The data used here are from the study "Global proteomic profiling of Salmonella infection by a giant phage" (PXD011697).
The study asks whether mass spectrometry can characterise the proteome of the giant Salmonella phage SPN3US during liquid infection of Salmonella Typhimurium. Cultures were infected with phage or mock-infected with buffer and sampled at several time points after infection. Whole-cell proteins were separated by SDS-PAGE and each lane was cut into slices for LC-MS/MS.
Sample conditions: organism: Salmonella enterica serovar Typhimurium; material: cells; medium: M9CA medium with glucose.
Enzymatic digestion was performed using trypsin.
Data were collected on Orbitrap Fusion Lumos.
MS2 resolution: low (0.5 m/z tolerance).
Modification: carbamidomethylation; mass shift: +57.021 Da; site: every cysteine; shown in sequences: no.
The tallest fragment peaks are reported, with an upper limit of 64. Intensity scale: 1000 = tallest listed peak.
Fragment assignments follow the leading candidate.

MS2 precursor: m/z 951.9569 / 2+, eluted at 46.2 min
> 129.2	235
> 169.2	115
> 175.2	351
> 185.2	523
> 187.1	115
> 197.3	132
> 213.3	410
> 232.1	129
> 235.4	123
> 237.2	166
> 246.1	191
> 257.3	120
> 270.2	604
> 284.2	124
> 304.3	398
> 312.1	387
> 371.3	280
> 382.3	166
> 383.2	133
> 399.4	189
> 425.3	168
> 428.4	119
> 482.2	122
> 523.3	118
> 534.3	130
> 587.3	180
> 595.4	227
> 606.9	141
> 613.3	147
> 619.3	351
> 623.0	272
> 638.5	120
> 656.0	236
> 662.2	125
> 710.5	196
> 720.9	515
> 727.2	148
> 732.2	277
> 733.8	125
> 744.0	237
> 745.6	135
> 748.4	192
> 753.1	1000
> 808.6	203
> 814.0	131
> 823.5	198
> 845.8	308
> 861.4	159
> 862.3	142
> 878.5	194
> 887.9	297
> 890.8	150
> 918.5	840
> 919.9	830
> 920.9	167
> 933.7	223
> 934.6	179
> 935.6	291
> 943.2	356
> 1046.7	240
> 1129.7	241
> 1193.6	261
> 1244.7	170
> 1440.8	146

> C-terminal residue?
Arginine, written R.

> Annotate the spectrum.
[(175.2, "y1 +R"), (304.3, "y2 +E"), (619.3, "y5 +GEE"), (861.4, "y7 +EI"), (918.5, "y8 +G"), (1046.7, "y9 +K"), (1193.6, "y10 +M[+15.9949]"), (753.1, "y13 2+ +PVD"), (845.8, "y15 2+ +GE"), (213.3, "b2 +VL"), (270.2, "b3 +G"), (399.4, "b4 +E"), (595.4, "b6 +PV"), (710.5, "b7 +D"), (185.2, "a2"), (371.3, "a4"), (943.2, "p-H2O 2+")]

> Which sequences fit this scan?
VLGEPVDM[+15.9949]KGEIGEEER 99%

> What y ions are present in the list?
y1, y2, y5, y7, y8, y9, y10, y13 and y15.

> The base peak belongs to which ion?
The identity of the m/z 753.1 peak is y13 2+: the last 13 residues (PVDMKGEIGEEER), charge 2+.